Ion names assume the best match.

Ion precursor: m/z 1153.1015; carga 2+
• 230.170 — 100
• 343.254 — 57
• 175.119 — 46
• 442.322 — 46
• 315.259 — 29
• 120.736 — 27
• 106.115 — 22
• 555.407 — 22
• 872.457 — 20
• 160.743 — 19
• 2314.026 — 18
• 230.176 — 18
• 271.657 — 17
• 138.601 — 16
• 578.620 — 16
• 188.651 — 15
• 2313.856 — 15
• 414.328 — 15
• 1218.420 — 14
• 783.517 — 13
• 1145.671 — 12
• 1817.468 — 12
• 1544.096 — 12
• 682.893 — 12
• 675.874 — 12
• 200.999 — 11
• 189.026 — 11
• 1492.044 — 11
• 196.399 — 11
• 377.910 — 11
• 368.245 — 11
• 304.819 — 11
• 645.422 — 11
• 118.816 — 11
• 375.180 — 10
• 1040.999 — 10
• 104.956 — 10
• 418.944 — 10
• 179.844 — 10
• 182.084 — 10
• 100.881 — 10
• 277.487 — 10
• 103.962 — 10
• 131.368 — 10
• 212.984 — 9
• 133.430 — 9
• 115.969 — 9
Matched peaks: 175.119 = y1+; 230.170 = whole tag; 315.259 = a1+; 343.254 = b1+; 414.328 = a2+; 442.322 = b2+; 555.407 = b3+; 783.517 = b5+; 872.457 = y8+
Candidate: (+229.16)-IVILDEADSM(+15.99)TEGAQQALR
P(correct): 90%
Chemical formula: C94[13C]4H166N25[15N]O35S | Calculated monoisotopic mass: 2304.1834 Da | Precursor error: +2.2 ppm | Matched intensity: 42% | Bonds covered: 6 of 18 | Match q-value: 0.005 | Source protein: Replication factor C subunit 2 (RfC4, P53034) | Observed mass: 2304.188 Da

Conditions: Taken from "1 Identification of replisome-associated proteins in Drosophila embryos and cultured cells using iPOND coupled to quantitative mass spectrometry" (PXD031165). In terms of species, the sample is from Drosophila melanogaster. Sample details: material: whole embryos; time: 3-5 h after egg laying (post-MZT); extract: iPOND streptavidin pull-down of EdU-labelled nascent chromatin; multiplexed conditions: EdU pulse and thymidine chase replicates. The protease here was trypsin. Spectra were acquired by HCD fragmentation.